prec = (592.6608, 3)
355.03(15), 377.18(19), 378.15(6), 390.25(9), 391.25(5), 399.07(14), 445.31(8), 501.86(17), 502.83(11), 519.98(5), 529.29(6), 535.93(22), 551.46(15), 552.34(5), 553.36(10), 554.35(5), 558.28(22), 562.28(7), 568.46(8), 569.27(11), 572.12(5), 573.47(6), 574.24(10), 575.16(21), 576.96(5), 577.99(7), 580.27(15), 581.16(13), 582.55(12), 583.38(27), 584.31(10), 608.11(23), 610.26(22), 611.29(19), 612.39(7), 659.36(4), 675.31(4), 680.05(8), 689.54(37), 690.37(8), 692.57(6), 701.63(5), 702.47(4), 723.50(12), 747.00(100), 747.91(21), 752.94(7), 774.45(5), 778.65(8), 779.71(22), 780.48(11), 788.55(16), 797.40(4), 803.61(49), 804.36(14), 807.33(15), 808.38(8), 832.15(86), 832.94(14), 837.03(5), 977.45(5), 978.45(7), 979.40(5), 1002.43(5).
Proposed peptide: LAVDYLVIGSHGYGAIK
P(correct): 75%
Competing matches: LGIDYLVIGSHGYGAIK [15%]
Peak identities (first sequence):
* 399.07 = b4
* 445.31 = y9(2+)
* 501.86 = y10(2+)
* 551.46 = y11(2+)
* 562.28 = b5
* 608.11 = y6
* 675.31 = b6
* 689.54 = y13(2+)
* 723.50 = b14(2+)
* 747.00 = y14(2+)
* 774.45 = b7
* 832.15 = y8 or y16(2+)
* 1002.43 = y10

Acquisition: organism=Ceratopteris richardii. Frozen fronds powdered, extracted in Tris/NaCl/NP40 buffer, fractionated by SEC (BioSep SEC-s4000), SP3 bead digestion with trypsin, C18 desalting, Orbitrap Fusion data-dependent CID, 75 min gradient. Sample conditions: run type: fraction series; material: frond extract; extract: native extract, size exclusion chromatography. The sample was digested using trypsin. Data were collected on Orbitrap Fusion. The fragment scans are low resolution (about ±0.5 m/z).